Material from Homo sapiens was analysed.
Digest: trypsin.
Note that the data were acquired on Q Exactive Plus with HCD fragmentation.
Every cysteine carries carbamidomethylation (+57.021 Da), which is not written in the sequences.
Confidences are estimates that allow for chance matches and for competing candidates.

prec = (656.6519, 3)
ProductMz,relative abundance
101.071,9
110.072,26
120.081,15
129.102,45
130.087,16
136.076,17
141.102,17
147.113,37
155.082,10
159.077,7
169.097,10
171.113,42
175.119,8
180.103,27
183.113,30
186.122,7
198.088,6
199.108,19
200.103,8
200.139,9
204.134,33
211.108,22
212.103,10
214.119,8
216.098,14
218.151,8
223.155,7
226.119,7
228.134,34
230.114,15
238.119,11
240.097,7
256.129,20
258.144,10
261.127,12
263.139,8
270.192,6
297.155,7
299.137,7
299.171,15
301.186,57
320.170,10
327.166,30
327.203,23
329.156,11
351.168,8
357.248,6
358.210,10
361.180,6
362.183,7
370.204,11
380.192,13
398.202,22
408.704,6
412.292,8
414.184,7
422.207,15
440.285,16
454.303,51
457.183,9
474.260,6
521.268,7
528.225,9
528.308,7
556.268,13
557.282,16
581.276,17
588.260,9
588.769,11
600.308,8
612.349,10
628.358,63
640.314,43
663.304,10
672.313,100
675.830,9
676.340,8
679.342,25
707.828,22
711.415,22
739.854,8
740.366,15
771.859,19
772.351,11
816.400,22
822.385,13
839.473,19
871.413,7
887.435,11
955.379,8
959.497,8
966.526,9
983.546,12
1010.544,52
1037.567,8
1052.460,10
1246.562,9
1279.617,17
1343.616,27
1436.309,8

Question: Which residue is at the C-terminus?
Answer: K, lysine.

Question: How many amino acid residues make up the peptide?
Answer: Residues: 21.

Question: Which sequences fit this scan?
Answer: LNPTGAAPAGCAAHSAVAM[Oxidation]GK - 99%

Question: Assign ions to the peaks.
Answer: 110.072 Imm-H; 129.102 y1-H2O; 130.087 y1-NH3; 147.113 y1; 186.122 y2-H2O; 200.103 internal-GAA; 200.139 a2; 204.134 y2; 211.108 b2-NH3; 212.103 internal-TGA-H2O; 226.119 internal-PAG; 228.134 b2; 230.114 internal-TGA; 238.119 internal-PTG-H2O; 256.129 internal-PTG; 258.144 internal-SAV; 297.155 internal-GAAP; 327.166 internal-PTGA; 351.168 y3; 358.210 y4-CH4SO; 398.202 internal-PTGAA; 408.704 y8^2+; 422.207 y4; 457.183 internal-PAGCA; 521.268 y5; 528.225 internal-PAGCAA; 528.308 y6-CH4SO; 556.268 y12-CH4SO^2+; 588.260 y12^2+; 640.314 y14-CH4SO^2+; 663.304 y14-H2O^2+; 672.313 y14^2+; 675.830 y15-CH4SO^2+; 679.342 y7; 707.828 y15^2+; 739.854 y17-CH4SO^2+; 771.859 y17^2+; 816.400 y8; 822.385 y18^2+; 887.435 y9; 1246.562 y13; 1279.617 y14-CH4SO; 1343.616 y14
Likely also present: RGDIIGVQGNPGK, charge 2, m/z 655.86; its peaks: 301.186 y3; 329.156 b3; 600.308 y6; 612.349 b6; 711.415 b7; 839.473 b8